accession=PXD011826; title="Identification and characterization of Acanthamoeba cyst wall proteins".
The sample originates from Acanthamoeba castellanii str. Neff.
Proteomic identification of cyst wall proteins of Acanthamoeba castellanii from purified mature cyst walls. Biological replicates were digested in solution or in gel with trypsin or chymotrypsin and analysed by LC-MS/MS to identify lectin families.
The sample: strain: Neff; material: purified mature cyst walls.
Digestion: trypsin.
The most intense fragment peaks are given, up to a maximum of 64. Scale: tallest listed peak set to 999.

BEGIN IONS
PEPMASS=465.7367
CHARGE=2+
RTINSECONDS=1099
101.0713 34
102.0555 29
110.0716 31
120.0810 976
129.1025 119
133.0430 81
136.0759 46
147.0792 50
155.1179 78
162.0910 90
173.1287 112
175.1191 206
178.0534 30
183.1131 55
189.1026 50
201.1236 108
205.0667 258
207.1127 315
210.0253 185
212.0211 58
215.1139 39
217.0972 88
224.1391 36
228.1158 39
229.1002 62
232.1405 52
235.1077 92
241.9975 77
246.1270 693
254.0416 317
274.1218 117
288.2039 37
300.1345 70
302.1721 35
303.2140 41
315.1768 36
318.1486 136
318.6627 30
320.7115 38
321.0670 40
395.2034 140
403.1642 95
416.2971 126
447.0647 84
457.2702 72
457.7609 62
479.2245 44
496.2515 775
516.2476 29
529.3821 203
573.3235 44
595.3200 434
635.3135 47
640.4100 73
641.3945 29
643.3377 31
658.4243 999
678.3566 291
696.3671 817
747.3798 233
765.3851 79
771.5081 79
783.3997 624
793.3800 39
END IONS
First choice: FSTVTYGR
Confidence: 0.99
Mods: none | Calculated monoisotopic mass: 929.4607 Da | Error: -2.0 ppm | Explained intensity: 52% | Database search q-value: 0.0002 | From protein: Catalase (ACA1_146430, L8GTK5) | Stretches of unproven order: none
Assignments:
120.0810 → imm(F)
136.0759 → imm(Y)
173.1287 → TV-28 internal
175.1191 → y(1)
183.1131 → TV-18 internal
201.1236 → TV internal
207.1127 → a(2)
215.1139 → y(2)-17
217.0972 → b(2)-18
232.1405 → y(2)
235.1077 → b(2)
302.1721 → TVT internal
318.1486 → b(3)-18
395.2034 → y(3)
479.2245 → y(4)-17
496.2515 → y(4)
595.3200 → y(5)
678.3566 → y(6)-18
696.3671 → y(6)
765.3851 → y(7)-18
783.3997 → y(7)